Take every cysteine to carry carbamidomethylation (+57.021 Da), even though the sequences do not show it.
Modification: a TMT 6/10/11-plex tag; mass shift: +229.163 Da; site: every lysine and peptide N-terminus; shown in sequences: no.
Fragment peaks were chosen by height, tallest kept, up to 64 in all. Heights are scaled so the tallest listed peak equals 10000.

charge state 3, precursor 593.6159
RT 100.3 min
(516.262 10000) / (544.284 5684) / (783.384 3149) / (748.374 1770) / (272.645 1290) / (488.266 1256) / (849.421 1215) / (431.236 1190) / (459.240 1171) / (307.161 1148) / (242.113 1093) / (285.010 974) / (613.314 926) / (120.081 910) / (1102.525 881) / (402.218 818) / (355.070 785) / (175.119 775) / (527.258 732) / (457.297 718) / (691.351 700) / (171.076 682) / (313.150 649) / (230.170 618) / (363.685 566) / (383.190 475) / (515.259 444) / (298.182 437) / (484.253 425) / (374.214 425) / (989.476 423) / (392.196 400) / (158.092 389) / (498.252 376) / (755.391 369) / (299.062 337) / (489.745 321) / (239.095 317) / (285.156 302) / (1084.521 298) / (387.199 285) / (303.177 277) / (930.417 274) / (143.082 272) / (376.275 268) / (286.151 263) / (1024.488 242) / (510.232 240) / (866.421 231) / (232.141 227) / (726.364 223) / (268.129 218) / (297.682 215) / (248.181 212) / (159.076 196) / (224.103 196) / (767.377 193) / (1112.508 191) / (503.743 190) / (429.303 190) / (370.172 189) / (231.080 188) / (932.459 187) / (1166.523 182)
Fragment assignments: 120.081: imm. F, 143.082: AA internal, 158.092: y1-17, 159.076: TG internal, 171.076: P(ox)G internal, 175.119: y1, 230.170: cleaved tag, 232.141: y2, 242.113: P(ox)GA internal, 268.129: GPP(ox) internal, 272.645: y6^2+, 286.151: y3-17, 303.177: y3, 313.150: P(ox)GAA internal, 370.172: P(ox)GAAG internal, 374.214: y4, 402.218: b2, 431.236: y5, 459.240: b3, 488.266: a4, 498.252: b4-18, 516.262: b4, 527.258: y6-17, 544.284: y6, 613.314: b5, 691.351: y7, 726.364: b6, 748.374: y8, 755.391: a7, 783.384: b7, 849.421: y9, 866.421: b8-64, 930.417: b8, 932.459: y10-64, 989.476: y11-64, 1024.488: b10-64, 1102.525: y12-64, 1166.523: y12
Call: GDGGPP(ox)GM(ox)TGFP(ox)GAAGR
Posterior probability: 90%
Formula: C71[13C]4H116N21[15N]O26S
Calculated mass: 1777.8256 Da
Precursor mass error: +0.1 ppm
Intensity explained: 80%
Cleavages seen: 15 of 16
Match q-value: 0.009
Protein: Collagen alpha-2(I) chain (COL1A2, P08123)
Residues: 778-794
Taxon: Homo sapiens
Precursor neutral mass: 1777.826 Da

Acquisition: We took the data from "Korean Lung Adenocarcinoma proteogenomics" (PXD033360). In terms of species, the sample is from Homo sapiens. Sample details: material: lung tissue; clinical group: never-smoker lung adenocarcinoma without EGFR or ALK alteration; extract: tryptic peptides, high-pH reversed-phase fraction, global proteome; fraction: 18. Protease: trypsin. The instrument was Q Exactive, and the fragmentation method was HCD.